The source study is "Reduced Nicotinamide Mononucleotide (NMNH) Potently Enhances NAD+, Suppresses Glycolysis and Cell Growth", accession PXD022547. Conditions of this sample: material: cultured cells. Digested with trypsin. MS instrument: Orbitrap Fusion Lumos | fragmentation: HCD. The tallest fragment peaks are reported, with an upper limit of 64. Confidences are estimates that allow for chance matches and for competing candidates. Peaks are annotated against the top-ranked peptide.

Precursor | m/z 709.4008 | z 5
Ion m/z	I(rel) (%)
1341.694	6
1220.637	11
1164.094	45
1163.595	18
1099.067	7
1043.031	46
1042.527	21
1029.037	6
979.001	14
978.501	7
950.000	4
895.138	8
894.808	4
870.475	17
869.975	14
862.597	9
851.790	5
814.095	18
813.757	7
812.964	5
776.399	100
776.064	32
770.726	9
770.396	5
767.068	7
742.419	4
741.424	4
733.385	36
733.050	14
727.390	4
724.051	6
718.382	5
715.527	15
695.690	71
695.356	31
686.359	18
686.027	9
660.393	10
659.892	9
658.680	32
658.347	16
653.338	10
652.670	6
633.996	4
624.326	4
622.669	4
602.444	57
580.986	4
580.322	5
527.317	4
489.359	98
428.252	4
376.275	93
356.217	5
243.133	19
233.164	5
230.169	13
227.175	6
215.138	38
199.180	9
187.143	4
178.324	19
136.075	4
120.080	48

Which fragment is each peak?
376.275 = y1 | 489.359 = y2 | 602.444 = y3 | 715.527 = y4 | 862.597 = y5 | 215.138 = b2 | 659.892 = b10(2+) | 741.424 = b11(2+) | 869.975 = b14(2+) | 580.322 = b14(3+) | 978.501 = b16(2+) | 652.670 = b16(3+) | 1042.527 = b17(2+) | 695.356 = b17(3+) | 1099.067 = b18(2+) | 733.050 = b18(3+) | 1163.595 = b19(2+) | 776.064 = b19(3+) | 813.757 = b20(3+) | 187.143 = a2 | 199.180 = int(IL-28) | 227.175 = int(IL) | 243.133 = int(LE) | 356.217 = int(LEI) | 653.338 = int(PLHYAA) | 120.080 = F immonium | 136.075 = Y immonium | 230.169 = whole tag | 660.393 = b10(2+) iso1 | 695.690 = b17(3+) iso1 | 814.095 = b20(3+) iso1 | 870.475 = b14(2+) iso1 | 979.001 = b16(2+) iso1 | 1043.031 = b17(2+) iso1 | 1164.094 = b19(2+) iso1

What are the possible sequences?
TLEGGRK[+229.1629]PLHYAADC[+57.0215]GQLEILEFLLLK[+229.1629]
Reliability: 0.99
Other contenders: none

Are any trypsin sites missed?
Yes, 1; the enzyme did not cut after R6.

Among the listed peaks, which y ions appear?
y1, y2, y3, y4 and y5.

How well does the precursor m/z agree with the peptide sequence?
The m/z should be 709.4020 in theory, so the error is -1.7 ppm.

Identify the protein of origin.
Myotrophin (MTPN, P58546), residues 31 to 57.